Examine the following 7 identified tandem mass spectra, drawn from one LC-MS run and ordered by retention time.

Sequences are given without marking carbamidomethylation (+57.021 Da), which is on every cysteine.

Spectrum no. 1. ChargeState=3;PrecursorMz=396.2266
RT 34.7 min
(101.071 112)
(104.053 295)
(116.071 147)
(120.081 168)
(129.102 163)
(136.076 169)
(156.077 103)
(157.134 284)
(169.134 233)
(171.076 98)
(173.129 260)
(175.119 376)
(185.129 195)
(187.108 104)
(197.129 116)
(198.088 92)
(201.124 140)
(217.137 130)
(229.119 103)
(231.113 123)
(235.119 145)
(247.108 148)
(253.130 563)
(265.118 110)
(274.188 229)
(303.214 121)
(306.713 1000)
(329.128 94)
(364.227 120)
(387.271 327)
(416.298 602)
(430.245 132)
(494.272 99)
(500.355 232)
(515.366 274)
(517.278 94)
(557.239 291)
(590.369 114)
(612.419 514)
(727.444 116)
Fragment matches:
a1	101.071
M immonium	104.053
internal PV-CO	169.134
y1	175.119
internal PV	197.129
b2-H2O	198.088
internal LD-CO	201.124
internal LD	229.119
y2	303.214
y5++	306.713
b3-H2O	329.128
y6++	364.227
y3	416.298
y4	515.366
b5-H2O	557.239
y5	612.419
y6	727.444
Interpretation: QSMLDPVLKR
Est. probability: 0.99
Intensity explained: 53%
Observed mass: 1185.658 Da

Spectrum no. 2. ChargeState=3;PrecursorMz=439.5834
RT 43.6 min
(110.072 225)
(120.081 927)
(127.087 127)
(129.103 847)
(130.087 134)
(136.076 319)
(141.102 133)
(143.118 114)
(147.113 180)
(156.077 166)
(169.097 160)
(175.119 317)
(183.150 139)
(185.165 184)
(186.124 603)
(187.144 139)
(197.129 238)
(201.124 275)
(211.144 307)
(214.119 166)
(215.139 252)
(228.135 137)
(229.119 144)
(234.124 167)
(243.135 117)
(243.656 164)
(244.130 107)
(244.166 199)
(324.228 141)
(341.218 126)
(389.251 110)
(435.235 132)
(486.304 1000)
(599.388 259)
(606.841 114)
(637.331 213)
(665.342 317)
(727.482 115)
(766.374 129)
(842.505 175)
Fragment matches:
F immonium	120.081
y1	175.119
a2	186.124
b2	214.119
y4++	243.656
y3	389.251
y4	486.304
y5	599.388
y6	727.482
y7	842.505
Interpretation: NVNFDKLPTLR
Est. probability: 0.99
Intensity explained: 39%
Observed mass: 1315.728 Da

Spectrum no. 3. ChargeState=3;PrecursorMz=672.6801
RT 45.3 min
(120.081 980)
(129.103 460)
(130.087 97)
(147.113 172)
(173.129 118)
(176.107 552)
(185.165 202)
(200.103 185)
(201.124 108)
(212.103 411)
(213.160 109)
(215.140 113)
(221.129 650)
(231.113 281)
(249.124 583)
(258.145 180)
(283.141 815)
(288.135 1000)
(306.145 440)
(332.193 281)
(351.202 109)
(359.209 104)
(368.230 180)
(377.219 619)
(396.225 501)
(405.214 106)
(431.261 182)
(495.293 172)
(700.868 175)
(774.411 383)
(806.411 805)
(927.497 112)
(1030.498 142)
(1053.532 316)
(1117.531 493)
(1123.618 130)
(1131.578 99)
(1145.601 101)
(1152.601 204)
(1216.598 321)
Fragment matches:
F immonium	120.081
y1-H2O	129.103
y1-NH3	130.087
y1	147.113
internal LV-CO	185.165
internal PN	212.103
internal LV	213.160
a2	221.129
b2-H2O	231.113
b2	249.124
y2-NH3	258.145
internal PNA	283.141
b3-H2O	288.135
b3	306.145
y3	332.193
a4	377.219
internal PNAL	396.225
b4	405.214
y4	431.261
internal PNALV	495.293
y13++	700.868
y15-CH4SO++	774.411
y15++	806.411
y9	1030.498
y10-CH4SO	1053.532
y10	1117.531
y11-CH4SO	1152.601
y11	1216.598
Interpretation: FTGVPNALVSSEHM[+15.9949]VVGQK
Est. probability: 0.99
Intensity explained: 85%
Observed mass: 2015.018 Da

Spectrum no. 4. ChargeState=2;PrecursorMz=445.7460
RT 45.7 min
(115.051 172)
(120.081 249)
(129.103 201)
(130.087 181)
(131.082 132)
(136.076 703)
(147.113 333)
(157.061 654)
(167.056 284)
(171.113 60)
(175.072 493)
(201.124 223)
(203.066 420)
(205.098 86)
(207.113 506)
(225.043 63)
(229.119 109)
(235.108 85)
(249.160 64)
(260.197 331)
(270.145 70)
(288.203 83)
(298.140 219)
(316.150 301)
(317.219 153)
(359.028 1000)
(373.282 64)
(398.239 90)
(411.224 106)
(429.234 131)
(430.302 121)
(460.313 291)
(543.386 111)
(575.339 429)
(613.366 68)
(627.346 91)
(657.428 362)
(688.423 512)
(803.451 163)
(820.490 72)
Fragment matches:
y1-H2O	129.103
y1-NH3	130.087
y1	147.113
a2	175.072
b2	203.066
y2	260.197
b3-H2O	298.140
b3	316.150
y3	373.282
internal LDSL	429.234
y4	460.313
y5	575.339
y6	688.423
y7	803.451
Interpretation: SDLDSLLK
Est. probability: 0.99
Intensity explained: 42%
Observed mass: 889.477 Da

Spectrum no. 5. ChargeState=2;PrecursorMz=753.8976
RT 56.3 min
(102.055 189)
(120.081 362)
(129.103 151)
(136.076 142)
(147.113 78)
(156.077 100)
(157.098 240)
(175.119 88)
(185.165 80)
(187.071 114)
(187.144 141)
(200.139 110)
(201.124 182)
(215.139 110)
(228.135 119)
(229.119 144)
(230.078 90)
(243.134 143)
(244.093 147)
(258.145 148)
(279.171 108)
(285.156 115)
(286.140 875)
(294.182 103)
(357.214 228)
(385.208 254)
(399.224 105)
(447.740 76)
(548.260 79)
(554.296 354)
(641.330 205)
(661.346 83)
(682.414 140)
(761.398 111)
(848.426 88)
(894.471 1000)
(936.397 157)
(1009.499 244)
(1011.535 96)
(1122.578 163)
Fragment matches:
E immonium	102.055
F immonium	120.081
a2	129.103
Y immonium	136.076
y1	147.113
b2	157.098
internal GE	187.071
internal EV-CO	201.124
internal EV	229.119
a3	258.145
b3	286.140
y2	294.182
a4	357.214
b4	385.208
internal GEVI	399.224
y8++	447.740
y4	554.296
y5	641.330
y8	894.471
y9	1009.499
y10	1122.578
Interpretation: VGEVIDPGVSPYFK
Est. probability: 0.99
Intensity explained: 72%
Observed mass: 1505.781 Da

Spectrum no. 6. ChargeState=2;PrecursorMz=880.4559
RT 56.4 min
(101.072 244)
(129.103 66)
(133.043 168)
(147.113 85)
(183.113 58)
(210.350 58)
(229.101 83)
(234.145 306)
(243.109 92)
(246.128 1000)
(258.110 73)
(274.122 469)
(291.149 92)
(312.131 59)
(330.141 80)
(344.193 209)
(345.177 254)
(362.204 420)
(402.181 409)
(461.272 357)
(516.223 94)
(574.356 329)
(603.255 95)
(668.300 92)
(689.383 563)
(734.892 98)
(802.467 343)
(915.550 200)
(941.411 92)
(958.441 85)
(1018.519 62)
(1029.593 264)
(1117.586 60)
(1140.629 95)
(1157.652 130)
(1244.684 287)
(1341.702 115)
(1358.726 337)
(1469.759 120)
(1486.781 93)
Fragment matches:
Q immonium	101.072
y1-H2O	129.103
a1	133.043
y1	147.113
y2	234.145
internal QN	243.109
a2	246.128
b2	274.122
internal QNS-H2O	312.131
internal QNS	330.141
y3-H2O	344.193
y3-NH3	345.177
y3	362.204
b3	402.181
y4	461.272
b4	516.223
y5	574.356
b5	603.255
y6	689.383
y13-H2O++	734.892
y7	802.467
y8	915.550
b8-NH3	941.411
b8	958.441
y9	1029.593
y10-NH3	1140.629
y10	1157.652
y11	1244.684
y12-NH3	1341.702
y12	1358.726
y13-NH3	1469.759
y13	1486.781
Interpretation: CLQNSQNLIDLVQSK
Est. probability: 0.99
Intensity explained: 93%
Observed mass: 1758.897 Da

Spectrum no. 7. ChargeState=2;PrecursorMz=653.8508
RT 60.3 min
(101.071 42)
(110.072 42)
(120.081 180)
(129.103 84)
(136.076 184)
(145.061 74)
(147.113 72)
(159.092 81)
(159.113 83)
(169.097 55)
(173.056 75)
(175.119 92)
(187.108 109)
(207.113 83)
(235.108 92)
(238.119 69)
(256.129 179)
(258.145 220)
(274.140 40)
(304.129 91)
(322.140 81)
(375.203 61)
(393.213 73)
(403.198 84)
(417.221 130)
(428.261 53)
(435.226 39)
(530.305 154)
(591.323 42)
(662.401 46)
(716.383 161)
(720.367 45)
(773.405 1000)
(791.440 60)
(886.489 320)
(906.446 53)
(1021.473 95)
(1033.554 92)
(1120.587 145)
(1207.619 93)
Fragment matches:
Q immonium	101.071
F immonium	120.081
W immonium	159.092
a2	159.113
b2-H2O	169.097
y1	175.119
b2	187.108
internal SF-CO	207.113
internal SF	235.108
b3-H2O	256.129
b3	274.140
internal SSF-H2O	304.129
internal SSF	322.140
b4-H2O	403.198
y3	417.221
internal SSFI	435.226
y4	530.305
y5	716.383
y6	773.405
y7	886.489
y8	1033.554
y9	1120.587
y10	1207.619
Interpretation: VSSFIGWINQR
Est. probability: 0.99
Intensity explained: 72%
Observed mass: 1305.687 Da

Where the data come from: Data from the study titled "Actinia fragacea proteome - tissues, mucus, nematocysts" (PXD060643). The sample under study is from Actinia fragacea. Sample conditions: extract: SDT buffer protein extract, trypsin digest. Proteins were cut into peptides with trypsin. Fragmentation by HCD; spectra measured on Q Exactive HF.